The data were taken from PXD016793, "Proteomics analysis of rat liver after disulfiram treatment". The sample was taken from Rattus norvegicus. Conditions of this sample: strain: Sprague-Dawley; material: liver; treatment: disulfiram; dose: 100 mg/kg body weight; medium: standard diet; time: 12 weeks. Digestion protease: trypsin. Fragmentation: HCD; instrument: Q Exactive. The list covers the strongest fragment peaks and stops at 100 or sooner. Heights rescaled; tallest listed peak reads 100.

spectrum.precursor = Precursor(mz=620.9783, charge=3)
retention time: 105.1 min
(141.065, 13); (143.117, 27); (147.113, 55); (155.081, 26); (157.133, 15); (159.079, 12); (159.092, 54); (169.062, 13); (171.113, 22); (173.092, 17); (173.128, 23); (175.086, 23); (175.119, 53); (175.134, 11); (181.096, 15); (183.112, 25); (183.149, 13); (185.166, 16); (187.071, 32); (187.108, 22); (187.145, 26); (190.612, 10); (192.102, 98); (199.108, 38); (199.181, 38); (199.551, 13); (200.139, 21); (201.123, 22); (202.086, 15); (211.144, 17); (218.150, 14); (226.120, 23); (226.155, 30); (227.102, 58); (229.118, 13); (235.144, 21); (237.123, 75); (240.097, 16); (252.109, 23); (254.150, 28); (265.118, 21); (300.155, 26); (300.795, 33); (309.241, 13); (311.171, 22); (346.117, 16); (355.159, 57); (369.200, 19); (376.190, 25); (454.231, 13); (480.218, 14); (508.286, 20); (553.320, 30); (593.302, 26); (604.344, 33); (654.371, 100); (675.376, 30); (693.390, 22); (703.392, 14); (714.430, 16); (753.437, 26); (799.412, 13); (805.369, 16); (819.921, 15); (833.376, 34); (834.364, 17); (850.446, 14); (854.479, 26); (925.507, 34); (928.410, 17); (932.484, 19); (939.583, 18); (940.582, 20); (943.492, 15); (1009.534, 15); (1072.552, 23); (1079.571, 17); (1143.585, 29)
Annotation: 175.119 y(1); 237.123 a(2); 265.118 b(2); 355.159 internal-PEQ; 369.200 y(2); 454.231 internal-PEQV; 553.320 y(4); 654.371 y(5); 753.437 y(6); 854.479 y(7); 925.507 y(8); 1072.552 y(9); 1143.585 y(10)
What it could be:
1. YTPEQVAM[+15.9949]ATVTALH[+57.0215]R (highly likely)
Monoisotopic mass: 1859.9200 Da; Error: -3.7 ppm; Bond coverage: 10 of 15; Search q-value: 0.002; Protein's organism: Rattus norvegicus; Order not shown by the fragments: Y1-T2, P3-V6, A13-L14